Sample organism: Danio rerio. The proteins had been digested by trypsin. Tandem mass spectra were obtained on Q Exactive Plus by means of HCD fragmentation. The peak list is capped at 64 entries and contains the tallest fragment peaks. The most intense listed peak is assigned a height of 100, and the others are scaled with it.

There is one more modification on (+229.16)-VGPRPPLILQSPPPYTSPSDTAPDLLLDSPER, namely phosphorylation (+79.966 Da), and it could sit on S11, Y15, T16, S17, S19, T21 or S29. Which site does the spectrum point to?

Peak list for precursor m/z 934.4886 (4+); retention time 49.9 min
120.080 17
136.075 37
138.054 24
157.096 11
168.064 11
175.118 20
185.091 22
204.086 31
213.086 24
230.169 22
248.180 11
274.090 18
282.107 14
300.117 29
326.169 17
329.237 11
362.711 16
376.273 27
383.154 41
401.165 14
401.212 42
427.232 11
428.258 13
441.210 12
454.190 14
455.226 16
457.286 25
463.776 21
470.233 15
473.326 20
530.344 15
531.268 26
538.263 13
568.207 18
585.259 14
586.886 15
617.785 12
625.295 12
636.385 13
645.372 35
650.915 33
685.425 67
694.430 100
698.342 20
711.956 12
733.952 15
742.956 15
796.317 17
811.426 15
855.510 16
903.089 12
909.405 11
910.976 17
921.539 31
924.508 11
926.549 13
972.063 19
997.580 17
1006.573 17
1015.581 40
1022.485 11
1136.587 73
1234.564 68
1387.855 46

So it is S29: (+229.16)-VGPRPPLILQSPPPYTSPSDTAPDLLLDS(+79.97)PER. It is S29, and not T21, that fits y4 at 568.207, y6 at 796.317 and y10 at 1234.564. Judged by y4 at 568.207, y6 at 796.317 and y10 at 1234.564, the fit is to S29 and not to S19. ion(s): y4 at 568.207, b17^2 at 1015.581 and y10 at 1234.564 | fits: S29 | does not fit: S17.

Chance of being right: 0.99
Assigned peaks: 694.430 [b11^2], 1136.587 [y10-H3PO4], 1234.564 [y10], 685.425 [b11-H2O^2], 1387.855 [b11], 401.212 [y3], 1015.581 [b17^2], 136.075 [Y immonium], 650.915 [b10^2], 921.539 [b15^2], 300.117 [int. PSD], 213.086 [int. PD], 230.169 [cleaved tag], 185.091 [int. SP], 698.342 [y6-H3PO4], 175.118 [y1], 972.063 [b16^2], 568.207 [y4], 326.169 [int. PDL], 796.317 [y6], 1006.573 [b17-H2O^2], 455.226 [int. PPPY], 530.344 [b8^2], 733.952 [b12-H2O^2], 811.426 [y7-H3PO4], 742.956 [b12^2], 470.233 [y4-H3PO4], 586.886 [b9^2], 401.165 [int. PSDT], 585.259 [y5-H3PO4], 282.107 [int. PSD-H2O], 617.785 [y10^2], 157.096 [int. SP-CO], 329.237 [b1], 1022.485 [y8], 909.405 [y7], 924.508 [y8-H3PO4]